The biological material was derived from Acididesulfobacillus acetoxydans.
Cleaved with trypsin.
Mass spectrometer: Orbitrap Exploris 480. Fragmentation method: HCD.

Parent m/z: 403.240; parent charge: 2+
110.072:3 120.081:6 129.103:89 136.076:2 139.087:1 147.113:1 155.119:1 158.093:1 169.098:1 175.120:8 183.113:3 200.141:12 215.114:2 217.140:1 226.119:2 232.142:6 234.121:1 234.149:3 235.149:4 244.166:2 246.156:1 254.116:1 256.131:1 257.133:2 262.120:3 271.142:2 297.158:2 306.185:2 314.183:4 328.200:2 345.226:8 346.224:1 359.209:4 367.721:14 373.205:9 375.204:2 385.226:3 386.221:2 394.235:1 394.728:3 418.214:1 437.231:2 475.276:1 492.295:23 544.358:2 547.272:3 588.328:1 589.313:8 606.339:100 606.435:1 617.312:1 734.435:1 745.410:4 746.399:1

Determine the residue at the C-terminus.
Arginine (R).

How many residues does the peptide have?
Peptide length = 7 residues.

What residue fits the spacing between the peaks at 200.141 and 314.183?
The gap amounts to 114.042; the matching residue is asparagine (N) at residue mass 114.043.

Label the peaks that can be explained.
606.339 is y5, 492.295 is y4, 367.721 is y6(2+), 200.141 is b2, 589.313 is y5-NH3, 175.120 is y1, 345.226 is y3, 120.081 is immonium F, 232.142 is y2, 314.183 is b3, 359.209 is y6-NH3(2+), 183.113 is b2-NH3, 262.120 is int(NF), 394.728 is p-NH3(2+), 328.200 is y3-NH3, 297.158 is b3-NH3, 215.114 is y2-NH3, 375.204 is int(NFL), 734.435 is y6, 158.093 is y1-NH3, 394.235 is p-H2O(2+)

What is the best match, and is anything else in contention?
{"AKNFLGR": "99%"}